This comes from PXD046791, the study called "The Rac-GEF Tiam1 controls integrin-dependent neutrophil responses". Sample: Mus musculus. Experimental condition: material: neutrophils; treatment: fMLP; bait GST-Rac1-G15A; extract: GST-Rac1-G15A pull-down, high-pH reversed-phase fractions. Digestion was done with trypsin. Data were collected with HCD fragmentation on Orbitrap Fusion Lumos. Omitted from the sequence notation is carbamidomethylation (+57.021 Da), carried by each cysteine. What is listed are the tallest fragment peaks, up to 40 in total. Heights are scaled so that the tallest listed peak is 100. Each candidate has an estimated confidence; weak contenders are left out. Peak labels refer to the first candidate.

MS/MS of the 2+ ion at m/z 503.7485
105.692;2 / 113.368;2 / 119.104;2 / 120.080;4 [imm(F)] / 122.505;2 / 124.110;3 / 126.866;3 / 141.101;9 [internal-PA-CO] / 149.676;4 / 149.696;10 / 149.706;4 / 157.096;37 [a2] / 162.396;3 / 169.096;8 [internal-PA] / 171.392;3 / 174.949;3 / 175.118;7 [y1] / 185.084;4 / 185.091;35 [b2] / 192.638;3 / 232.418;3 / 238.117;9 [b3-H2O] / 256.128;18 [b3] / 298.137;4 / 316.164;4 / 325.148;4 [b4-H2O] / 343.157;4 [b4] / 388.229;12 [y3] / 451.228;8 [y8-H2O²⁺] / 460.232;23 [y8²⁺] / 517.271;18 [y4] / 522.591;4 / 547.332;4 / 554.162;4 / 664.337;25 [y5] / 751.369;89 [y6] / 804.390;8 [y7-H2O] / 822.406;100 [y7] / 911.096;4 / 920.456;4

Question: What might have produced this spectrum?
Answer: SPASFENVR, very high

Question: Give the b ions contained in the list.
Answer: b2, b3 and b4.

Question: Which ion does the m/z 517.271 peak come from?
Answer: m/z 517.271 corresponds to y4, i.e. the last 4 residues (ENVR), charge 1+.

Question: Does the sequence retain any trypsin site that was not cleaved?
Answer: None were missed.

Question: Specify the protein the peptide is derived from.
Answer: Ras-related C3 botulinum toxin substrate 1 (Rac1, P63001), residues 86 to 94; the same sequence is also encoded elsewhere (other genes: 1).